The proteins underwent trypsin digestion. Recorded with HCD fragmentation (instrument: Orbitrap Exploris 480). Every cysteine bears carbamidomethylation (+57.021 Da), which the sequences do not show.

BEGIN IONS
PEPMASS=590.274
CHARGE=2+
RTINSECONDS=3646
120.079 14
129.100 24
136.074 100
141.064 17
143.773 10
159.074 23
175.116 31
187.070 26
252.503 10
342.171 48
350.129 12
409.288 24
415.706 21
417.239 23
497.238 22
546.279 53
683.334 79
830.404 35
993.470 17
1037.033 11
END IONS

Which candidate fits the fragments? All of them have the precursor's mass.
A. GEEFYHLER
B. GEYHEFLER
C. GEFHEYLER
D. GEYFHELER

Option D. Matched fragment ions of the b and y series: 5 for A, 8 for B, 5 for C and 11 for D.

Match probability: 99%
Peak assignments:
* 175.116 = y_1
* 417.239 = y_3
* 546.279 = y_4
* 683.334 = y_5
* 342.171 = y_5^2+
* 830.404 = y_6
* 415.706 = y_6^2+
* 993.470 = y_7
* 497.238 = y_7^2+
* 187.070 = b_2
* 350.129 = b_3
* 159.074 = a_2
* 120.079 = imm F
* 136.074 = imm Y